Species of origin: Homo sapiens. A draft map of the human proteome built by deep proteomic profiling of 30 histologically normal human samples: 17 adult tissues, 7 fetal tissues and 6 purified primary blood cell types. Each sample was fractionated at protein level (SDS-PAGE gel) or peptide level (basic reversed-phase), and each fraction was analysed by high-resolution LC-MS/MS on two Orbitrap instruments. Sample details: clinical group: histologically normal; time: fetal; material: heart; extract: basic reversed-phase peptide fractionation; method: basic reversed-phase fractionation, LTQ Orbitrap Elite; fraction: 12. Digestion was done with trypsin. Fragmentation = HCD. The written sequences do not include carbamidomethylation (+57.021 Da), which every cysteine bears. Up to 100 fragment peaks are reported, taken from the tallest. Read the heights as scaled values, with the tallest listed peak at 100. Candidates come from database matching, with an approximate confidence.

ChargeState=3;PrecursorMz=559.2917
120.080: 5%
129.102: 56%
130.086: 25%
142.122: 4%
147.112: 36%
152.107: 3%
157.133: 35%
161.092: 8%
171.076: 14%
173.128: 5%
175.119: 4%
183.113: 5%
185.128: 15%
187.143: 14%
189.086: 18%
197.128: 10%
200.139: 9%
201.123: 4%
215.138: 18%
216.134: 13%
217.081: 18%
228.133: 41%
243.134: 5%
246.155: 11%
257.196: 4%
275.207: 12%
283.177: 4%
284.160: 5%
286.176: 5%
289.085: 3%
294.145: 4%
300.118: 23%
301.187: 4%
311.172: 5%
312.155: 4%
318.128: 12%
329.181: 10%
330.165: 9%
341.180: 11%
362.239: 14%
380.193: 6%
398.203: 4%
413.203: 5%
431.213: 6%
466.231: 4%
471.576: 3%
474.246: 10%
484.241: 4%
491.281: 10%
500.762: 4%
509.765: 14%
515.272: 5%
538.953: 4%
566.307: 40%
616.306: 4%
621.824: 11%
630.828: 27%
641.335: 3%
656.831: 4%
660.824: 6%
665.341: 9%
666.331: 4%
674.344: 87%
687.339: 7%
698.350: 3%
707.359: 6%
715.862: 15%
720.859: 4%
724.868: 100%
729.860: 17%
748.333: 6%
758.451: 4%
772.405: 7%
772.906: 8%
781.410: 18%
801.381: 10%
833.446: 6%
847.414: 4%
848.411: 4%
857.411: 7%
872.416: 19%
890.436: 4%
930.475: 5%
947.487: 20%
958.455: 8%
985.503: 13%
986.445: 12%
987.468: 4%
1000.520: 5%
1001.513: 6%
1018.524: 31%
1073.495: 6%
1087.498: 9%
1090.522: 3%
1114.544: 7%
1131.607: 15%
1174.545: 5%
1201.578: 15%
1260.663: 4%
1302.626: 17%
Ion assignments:
y1	147.112
y2	275.207
y3	362.239
y4	491.281
y7	833.446
y8	947.487
y8 2+	474.246
y9	1018.524
y9 2+	509.765
y10	1131.607
y10 2+	566.307
y11 2+	630.828
y12 2+	674.344
y13 2+	724.868
y14 2+	781.410
b2	228.133
b3	329.181
y1-H2O	129.102
y1-NH3	130.086
y2-H2O	257.196
y9-H2O	1000.520
y9-H2O 2+	500.762
y11-H2O 2+	621.824
y12-H2O 2+	665.341
y13-H2O 2+	715.862
y14-H2O 2+	772.405
b3-H2O	311.172
b4-H2O	398.203
a2	200.139
a3	301.187
int(LA-CO)	157.133
int(TS-CO)	161.092
int(TS-H2O)	171.076
int(LA)	185.128
int(LT-CO)	187.143
int(TS)	189.086
int(LT-H2O)	197.128
int(LT)	215.138
int(SK)	216.134
int(SE)	217.081
int(EL)	243.134
int(TSE-H2O)	300.118
int(SEL-H2O)	312.155
int(TSE)	318.128
int(SEL)	330.165
int(LTSE)	431.213
y14-H2O 2+ iso1	772.906
Putative peptide: [Carbamyl]-ALTSELANARDESKK 0.99
Error: -0.2 ppm | Explained intensity: 72% | Protein match: Moesin (MSN, P26038) | Protein positions: 524-538 | Measured neutral mass: 1674.853 Da | Order not fixed by the main ion series: A9-D11